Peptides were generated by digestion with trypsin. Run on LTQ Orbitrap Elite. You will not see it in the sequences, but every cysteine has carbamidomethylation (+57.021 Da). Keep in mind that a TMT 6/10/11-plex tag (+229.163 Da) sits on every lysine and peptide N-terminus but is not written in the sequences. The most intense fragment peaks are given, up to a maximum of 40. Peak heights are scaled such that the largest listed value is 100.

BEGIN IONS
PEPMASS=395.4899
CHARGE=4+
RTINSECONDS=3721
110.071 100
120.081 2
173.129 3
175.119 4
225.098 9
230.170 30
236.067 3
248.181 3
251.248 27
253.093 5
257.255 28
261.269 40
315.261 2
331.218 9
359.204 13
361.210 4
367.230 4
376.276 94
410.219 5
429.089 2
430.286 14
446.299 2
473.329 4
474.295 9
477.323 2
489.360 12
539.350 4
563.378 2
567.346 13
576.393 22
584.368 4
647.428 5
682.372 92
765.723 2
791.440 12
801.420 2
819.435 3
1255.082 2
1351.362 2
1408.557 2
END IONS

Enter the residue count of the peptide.
Peptide length = 10 residues.

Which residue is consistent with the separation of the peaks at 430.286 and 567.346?
It works out to 137.060, which fits histidine (H) (residue mass 137.059).

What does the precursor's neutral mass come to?
Neutral mass: 1577.930 Da; formula: (m/z − 1.00728) × 4.

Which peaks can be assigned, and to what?
376.276 y1 +K, 489.360 y2 +L, 576.393 y3 +S, 647.428 y4 +A, 331.218 b1 +T, 430.286 b2 +V, 567.346 b3 +H, 682.372 b4 +D, 819.435 b5 +H, 410.219 b5^2, 801.420 b5-H2O, 539.350 a3, 791.440 a5, 225.098 int. HD-CO, 253.093 int. HD, 110.071 immonium H, 230.170 tag ion

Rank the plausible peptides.
TVHDHIASLK
Match probability: 99%

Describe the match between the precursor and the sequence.
Calc. m/z 395.4897, error +0.6 ppm.

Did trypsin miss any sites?
No.